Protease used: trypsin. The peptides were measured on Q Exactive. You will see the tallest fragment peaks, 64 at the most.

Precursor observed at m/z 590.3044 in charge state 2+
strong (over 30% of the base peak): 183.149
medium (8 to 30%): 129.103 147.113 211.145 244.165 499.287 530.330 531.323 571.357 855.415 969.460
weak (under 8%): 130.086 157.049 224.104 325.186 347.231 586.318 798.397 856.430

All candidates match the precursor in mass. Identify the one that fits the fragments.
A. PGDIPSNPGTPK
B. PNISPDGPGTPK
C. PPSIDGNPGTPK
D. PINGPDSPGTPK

Option D. b and y ion matches: 3 for A, 5 for B, 3 for C and 9 for D.

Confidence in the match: 99%
Matched peaks: 129.103 (y1-18), 130.086 (y1-17), 147.113 (y1), 183.149 (a2), 211.145 (b2), 244.165 (y2), 325.186 (b3), 499.287 (y5), 586.318 (y6), 798.397 (y8), 855.415 (y9), 969.460 (y10)